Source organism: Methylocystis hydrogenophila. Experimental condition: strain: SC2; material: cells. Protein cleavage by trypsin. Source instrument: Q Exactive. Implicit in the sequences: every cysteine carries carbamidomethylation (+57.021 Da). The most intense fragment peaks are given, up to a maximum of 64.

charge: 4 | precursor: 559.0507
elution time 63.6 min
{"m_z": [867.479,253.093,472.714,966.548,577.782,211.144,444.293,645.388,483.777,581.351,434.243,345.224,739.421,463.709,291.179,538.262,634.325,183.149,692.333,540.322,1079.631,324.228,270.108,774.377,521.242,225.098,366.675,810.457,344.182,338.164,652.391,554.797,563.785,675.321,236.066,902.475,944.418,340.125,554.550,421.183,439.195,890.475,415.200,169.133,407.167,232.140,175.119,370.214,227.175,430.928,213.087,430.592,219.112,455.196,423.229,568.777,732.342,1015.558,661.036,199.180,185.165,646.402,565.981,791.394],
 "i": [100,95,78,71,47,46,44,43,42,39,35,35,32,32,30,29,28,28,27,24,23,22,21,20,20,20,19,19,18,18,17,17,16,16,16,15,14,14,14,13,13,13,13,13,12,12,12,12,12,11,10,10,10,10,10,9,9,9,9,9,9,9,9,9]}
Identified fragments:
175.119 → y1
232.140 → y2
345.224 → y3
444.293 → y4
581.351 → y5
291.179 → y5^2
652.391 → y6
739.421 → y7
370.214 → y7^2
810.457 → y8
867.479 → y9
434.243 → y9^2
966.548 → y10
483.777 → y10^2
1079.631 → y11
540.322 → y11^2
645.388 → y13^2
430.592 → y13^3
565.981 → y17^3
661.036 → y20^3
253.093 → b2
340.125 → b3
439.195 → b4
538.262 → b5
675.321 → b6
338.164 → b6^2
732.342 → b7
366.675 → b7^2
415.200 → b8^2
944.418 → b9
472.714 → b9^2
521.242 → b10^2
577.782 → b11^2
634.325 → b12^2
421.183 → b4-H2O
463.709 → b9-H2O^2
568.777 → b11-H2O^2
225.098 → a2
554.550 → parent-H2O^4
554.797 → parent-NH3^4
183.149 → PL-CO internal
199.180 → LI-CO internal
211.144 → PL internal
213.087 → PD internal
227.175 → LI internal
270.108 → GPD internal
324.228 → PLI internal
407.167 → HGPD internal
430.928 → y13^3+i
Proposed peptide: DHSVVHGPDPLIVGASAHVIGR
Confidence in the match: 99%
Competing matches: n/a
Modifications: none | Explained intensity: 87% | Protein match: ADP/GDP-polyphosphate phosphotransferase (ppk2, A0ABX6ELM4) | Residues: 293-314 | Precursor neutral mass: 2232.174 Da | Stretches of unproven order: D1-H2